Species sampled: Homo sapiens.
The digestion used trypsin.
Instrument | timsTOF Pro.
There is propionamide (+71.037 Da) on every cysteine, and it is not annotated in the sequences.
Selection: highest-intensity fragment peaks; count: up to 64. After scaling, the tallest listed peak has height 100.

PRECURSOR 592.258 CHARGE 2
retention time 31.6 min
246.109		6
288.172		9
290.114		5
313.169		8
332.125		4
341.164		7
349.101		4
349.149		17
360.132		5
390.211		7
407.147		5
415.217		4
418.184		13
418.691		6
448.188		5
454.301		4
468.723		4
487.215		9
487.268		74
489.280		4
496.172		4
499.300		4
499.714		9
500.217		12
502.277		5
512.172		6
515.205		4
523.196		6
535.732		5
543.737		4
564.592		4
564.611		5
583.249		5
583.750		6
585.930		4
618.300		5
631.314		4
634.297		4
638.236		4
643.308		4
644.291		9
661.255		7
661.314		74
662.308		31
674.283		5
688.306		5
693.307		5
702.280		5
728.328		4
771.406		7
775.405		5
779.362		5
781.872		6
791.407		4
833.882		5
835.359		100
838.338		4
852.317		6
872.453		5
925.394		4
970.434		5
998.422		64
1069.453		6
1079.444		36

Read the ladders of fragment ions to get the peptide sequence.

The precursor is at m/z 592.258, its charge is 2+, and its neutral mass is 1182.501 Da.

y ladder, starting at 19.018 for water plus a proton, read from the C-terminus:
y ion 390.211: +371.193 = an unresolved gap
y ion 487.268: +97.057 = P
y ion 661.314: +174.046 = C(+71.04)
y ion 835.359: +174.045 = C(+71.04)
y ion 998.422: +163.063 = Y
y ion 1069.453: +71.031 = A
Last y -> MH+ (whole peptide): 114.06 = N

b ions: N-terminus first, starting mass one proton (1.007):
b ion 349.149: +348.142 = an unresolved gap
b ion 523.196: +174.047 = C(+71.04)

Partial sequence: NAYCCP{371.193}.

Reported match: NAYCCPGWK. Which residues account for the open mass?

371.193 = GWK (calculated 371.196)
The peptide's calculated mass is 1182.495 Da.

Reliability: 0.99
Annotated peaks: 332.125 [b3-NH3+]; 349.101 [int(CC)]; 349.149 [b3+]; 390.211 [y3+]; 418.184 [y6++]; 487.268 [y4+]; 499.714 [y7++]; 515.205 [int(CPGW)]; 523.196 [b4+]; 583.249 [parent-H2O++]; 583.750 [parent-NH3++]; 644.291 [y5-NH3+]; 661.314 [y5+]; 835.359 [y6+]; 998.422 [y7+]; 1069.453 [y8+]